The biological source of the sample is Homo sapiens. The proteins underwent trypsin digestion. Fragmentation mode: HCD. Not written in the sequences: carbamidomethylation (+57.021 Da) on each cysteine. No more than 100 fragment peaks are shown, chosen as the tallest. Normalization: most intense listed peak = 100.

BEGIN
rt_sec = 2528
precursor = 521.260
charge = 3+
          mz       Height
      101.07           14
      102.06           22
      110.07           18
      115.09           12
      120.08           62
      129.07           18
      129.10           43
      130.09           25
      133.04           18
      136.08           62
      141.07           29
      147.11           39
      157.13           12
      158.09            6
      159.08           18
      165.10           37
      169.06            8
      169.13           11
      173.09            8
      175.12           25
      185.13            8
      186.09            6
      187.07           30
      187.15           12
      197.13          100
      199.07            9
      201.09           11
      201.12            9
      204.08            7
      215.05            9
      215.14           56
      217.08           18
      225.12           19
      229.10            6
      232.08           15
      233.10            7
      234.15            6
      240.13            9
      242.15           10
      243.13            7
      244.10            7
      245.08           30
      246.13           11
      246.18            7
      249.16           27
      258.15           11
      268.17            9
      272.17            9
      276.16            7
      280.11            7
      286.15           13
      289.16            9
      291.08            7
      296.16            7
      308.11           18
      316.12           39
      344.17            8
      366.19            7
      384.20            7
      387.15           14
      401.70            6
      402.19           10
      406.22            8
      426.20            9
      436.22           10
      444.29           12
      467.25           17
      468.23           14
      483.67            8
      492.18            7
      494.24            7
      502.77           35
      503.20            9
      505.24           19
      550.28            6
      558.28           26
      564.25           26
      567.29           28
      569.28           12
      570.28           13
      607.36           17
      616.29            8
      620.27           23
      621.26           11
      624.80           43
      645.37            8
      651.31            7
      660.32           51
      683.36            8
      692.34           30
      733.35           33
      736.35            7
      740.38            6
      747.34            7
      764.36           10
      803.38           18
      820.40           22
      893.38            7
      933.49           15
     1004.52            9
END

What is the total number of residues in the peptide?
The peptide is 13 residues long.

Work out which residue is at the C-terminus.
K, that is, lysine.

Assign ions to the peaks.
y1	147.11
y2	276.16
y4	564.25
y5	692.34
y6	820.40
y7	933.49
y7++	467.25
y8	1004.52
y8++	502.77
y9++	567.29
y10++	624.80
y11++	660.32
b2	243.13
y1-H2O	129.10
y1-NH3	130.09
y2-H2O	258.15
y6-NH3	803.38
y6-H2O++	401.70
y6-NH3++	402.19
y9-H2O++	558.28
y10-NH3++	616.29
y11-H2O++	651.31
b2-H2O	225.12
b3-H2O	296.16
a1	102.06
a2	215.14
int(ADE)	316.12
Imm-Q	101.07
Imm-C(cam)	133.04

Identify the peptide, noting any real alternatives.
ELADEALQKCQEK - firm, 99%

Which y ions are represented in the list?
y1, y2, y4, y5, y6, y7, y8, y9, y10 and y11.

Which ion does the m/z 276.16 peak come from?
That peak, m/z 276.16, is y2: the last 2 residues (EK), charge 1+.

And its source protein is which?
Acetyl-coenzyme A synthetase, cytoplasmic (ACSS2, Q9NR19), residues 228 to 240.

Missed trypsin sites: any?
1; cleavage was missed after K9.